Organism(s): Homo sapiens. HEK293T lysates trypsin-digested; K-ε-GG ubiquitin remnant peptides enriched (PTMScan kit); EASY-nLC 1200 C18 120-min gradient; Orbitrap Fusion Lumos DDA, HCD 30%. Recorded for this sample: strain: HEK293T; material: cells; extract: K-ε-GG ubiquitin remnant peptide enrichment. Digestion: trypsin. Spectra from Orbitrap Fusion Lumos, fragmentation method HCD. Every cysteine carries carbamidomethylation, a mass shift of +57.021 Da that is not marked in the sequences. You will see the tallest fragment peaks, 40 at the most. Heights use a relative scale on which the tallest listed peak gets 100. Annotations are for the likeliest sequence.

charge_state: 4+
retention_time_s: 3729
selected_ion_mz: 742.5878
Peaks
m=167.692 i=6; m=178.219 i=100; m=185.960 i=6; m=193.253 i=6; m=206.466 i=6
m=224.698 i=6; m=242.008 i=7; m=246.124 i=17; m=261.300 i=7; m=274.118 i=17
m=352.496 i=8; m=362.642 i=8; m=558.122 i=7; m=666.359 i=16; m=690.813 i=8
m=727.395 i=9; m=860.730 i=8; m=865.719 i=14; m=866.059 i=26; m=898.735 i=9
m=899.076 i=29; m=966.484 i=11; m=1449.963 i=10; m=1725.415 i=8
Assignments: 666.359 y6; 865.719 y23+++; 898.735 y24+++ +V; 274.118 b2 +SW; 690.813 b13++; 246.124 a2; 866.059 y23+++ iso1
Ranked matches:
#1 SWVGFSGGQHHTVCMDSEGK(gg)AYSLGR	0.60
Precursor neutral mass: 2966.322 Da